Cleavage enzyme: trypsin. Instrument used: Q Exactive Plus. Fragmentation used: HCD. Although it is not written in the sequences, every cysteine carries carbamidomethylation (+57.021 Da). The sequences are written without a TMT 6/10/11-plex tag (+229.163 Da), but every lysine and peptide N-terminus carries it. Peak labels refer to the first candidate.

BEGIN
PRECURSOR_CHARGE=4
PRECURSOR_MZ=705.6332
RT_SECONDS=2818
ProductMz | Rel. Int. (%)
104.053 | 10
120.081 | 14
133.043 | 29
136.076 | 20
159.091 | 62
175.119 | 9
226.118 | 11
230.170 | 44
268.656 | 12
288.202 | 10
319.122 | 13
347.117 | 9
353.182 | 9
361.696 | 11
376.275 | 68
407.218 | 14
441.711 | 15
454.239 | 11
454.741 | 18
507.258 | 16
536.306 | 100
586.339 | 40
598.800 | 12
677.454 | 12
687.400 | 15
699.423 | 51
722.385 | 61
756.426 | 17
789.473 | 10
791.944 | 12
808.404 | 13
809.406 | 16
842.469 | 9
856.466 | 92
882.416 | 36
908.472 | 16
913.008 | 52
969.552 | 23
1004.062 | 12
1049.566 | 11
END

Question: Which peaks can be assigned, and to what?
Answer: immonium C(cam) 133.04, immonium W 159.09, PQ internal 226.12, cleaved tag 230.17, y2²⁺ 268.66, CW-CO internal 319.12, CW internal 347.12, y3-NH3²⁺ 353.18, y3²⁺ 361.70, y1 376.28, y4²⁺ 441.71, y2 536.31, b3 586.34, b4 699.42, y3 722.39, b9²⁺ 756.43, b10²⁺ 791.94, b11²⁺ 856.47, y4 882.42, b12²⁺ 913.01, b13²⁺ 969.55, b14²⁺ 1049.57

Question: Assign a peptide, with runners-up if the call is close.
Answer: LNELPQDKDAEILCWCK (prob. 0.99)

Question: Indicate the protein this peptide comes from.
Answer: Pyridine nucleotide-disulfide oxidoreductase (E8L03_03750, A0ABX6NCM5), residues 512 to 528 (other genes whose proteins hold it: 1).

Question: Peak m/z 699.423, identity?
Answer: For m/z 699.423, the assignment is b4: the first 4 residues (LNEL), charge 1+.

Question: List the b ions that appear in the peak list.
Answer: b3, b4, b9, b10, b11, b12, b13 and b14.

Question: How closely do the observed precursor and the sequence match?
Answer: Referenced to the computed m/z of 705.6314, the error is +2.5 ppm.